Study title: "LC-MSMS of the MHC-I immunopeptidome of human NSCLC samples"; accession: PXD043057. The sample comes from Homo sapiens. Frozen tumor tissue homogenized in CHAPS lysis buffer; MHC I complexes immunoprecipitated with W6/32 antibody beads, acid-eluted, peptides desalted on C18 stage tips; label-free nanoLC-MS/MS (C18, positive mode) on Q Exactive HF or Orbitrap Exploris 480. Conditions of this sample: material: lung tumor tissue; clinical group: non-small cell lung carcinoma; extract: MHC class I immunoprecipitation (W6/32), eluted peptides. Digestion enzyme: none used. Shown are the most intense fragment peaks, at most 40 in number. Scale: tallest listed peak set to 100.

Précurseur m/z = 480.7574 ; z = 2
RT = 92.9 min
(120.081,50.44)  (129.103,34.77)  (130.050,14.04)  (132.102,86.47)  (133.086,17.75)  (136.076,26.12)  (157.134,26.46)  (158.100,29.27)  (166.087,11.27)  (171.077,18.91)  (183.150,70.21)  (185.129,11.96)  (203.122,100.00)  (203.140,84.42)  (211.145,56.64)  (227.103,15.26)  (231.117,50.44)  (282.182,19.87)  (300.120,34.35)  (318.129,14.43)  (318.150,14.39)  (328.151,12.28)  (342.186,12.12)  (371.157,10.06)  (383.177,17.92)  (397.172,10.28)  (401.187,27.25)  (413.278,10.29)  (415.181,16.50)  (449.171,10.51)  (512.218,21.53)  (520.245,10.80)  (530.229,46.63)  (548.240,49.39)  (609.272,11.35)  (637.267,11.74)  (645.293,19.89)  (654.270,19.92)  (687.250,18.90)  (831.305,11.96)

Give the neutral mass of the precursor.
959.500 Da; that is (m/z − 1.00728) times 2.

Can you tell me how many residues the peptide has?
It contains 9 residues.

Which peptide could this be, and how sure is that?
MVSTEPLAL [99%]

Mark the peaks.
203.122 (a2) | 132.102 (y1) | 203.140 (y2) | 183.150 (PL-CO internal) | 211.145 (PL internal) | 231.117 (b2) | 548.240 (b5) | 530.229 (b5-H2O) | 300.120 (STE-H2O internal) | 401.187 (b4-H2O) | 645.293 (b6) | 282.182 (PLA internal) | 415.181 (STEP internal) | 227.103 (EP internal) | 318.129 (STE internal) | 318.150 (b3) | 328.151 (TEP internal) | 185.129 (y2-H2O) | 520.245 (a5) | 413.278 (y4)